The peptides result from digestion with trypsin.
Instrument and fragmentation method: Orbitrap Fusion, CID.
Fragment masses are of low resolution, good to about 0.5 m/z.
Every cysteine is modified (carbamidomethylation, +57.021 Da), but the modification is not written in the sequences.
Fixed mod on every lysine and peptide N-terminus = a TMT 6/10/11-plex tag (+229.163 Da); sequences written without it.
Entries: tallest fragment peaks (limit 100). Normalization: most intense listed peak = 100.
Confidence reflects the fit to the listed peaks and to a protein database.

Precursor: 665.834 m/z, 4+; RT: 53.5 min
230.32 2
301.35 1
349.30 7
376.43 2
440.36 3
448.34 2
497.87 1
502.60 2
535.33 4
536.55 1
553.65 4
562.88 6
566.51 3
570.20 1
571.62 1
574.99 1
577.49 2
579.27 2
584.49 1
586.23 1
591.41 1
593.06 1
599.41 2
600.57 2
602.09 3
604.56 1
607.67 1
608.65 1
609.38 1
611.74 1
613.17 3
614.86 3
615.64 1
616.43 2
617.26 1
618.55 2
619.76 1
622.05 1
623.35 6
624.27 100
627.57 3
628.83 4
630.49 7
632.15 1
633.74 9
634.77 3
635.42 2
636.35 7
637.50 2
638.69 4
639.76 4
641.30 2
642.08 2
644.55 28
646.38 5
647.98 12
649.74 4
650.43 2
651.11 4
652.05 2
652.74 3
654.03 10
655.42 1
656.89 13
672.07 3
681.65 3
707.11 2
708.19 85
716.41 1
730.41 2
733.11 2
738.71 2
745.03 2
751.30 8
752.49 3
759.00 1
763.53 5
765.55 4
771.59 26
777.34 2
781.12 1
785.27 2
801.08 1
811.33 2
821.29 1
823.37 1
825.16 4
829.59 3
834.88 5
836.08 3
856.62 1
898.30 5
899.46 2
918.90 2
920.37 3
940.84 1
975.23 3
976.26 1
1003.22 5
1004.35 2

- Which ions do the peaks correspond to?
  624.27 y11(2+)
708.19 b11(2+)
771.59 b19(3+)
633.74 y17(3+)
751.30 b12(2+)
349.30 y3
763.53 b5
646.38 b4-H2O
535.33 b3
777.34 y7
448.34 b2

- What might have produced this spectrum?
  AFSEVPDRAPDSRPEEALDSSR
Est. probability: 99%

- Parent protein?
  Transmembrane protein 119 (TMEM119, Q4V9L6), residues 149 to 170.

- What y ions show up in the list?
  y3, y7, y11 and y17.